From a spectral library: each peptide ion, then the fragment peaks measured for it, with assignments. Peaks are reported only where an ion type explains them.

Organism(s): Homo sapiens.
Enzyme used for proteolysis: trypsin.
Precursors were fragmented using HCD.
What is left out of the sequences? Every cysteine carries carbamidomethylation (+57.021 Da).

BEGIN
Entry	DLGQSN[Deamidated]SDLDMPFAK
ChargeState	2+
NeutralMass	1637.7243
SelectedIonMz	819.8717
Ion m/z	abundance	Ion
462.270	999	y4
201.123	917	a2
229.118	490	b2
1225.538	374	y11
593.310	351	y5
1138.507	231	y10
708.337	203	y6
218.150	195	y2
186.087	186	GQ internal
316.165	166	PFA internal
1023.479	155	y9
286.139	147	b3
129.102	118	y1-H2O
147.113	112	y1
936.450	108	y8
200.139	72	y2-H2O
365.218	71	y3
245.128	70	PF internal
273.119	58	GQS internal
1410.610	57	y13
120.080	56	imm. F
217.133	56	PF-CO internal
130.086	50	y1-NH3
END
Confidence: very strong, 99%

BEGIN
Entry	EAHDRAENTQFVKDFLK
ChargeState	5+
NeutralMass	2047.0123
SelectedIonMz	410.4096
Ion m/z	abundance	Ion
120.081	999	imm. F
129.102	707	y1-H2O
453.196	561	b8-H2O²⁺
650.386	505	y5
396.175	491	b7-H2O²⁺
448.765	448	y7²⁺
504.283	439	y4-H2O
219.149	436	FV-CO internal
147.113	412	y1
130.086	313	y1-NH3
503.721	285	b9-H2O²⁺
522.294	275	y4
375.232	260	y6²⁺
296.135	245	b5-H2O²⁺
110.072	239	imm. H
462.202	213	b8²⁺
331.654	195	b6-H2O²⁺
407.265	195	y3
260.197	152	y2
320.135	149	b3-H2O
473.203	136	ENTQ internal
263.103	125	DF internal
791.340	115	b7-H2O
405.183	109	b7²⁺
244.129	108	KD internal
749.461	90	y6
391.197	89	KDF internal
317.184	83	y5-NH3²⁺
247.144	82	FV internal
235.108	77	DF-CO internal
305.141	73	b5²⁺
325.698	69	y5²⁺
435.161	65	b4-H2O
503.791	63	y8-H2O²⁺
173.092	62	a2
490.267	60	FVKD internal
END
Confidence: very strong, 99%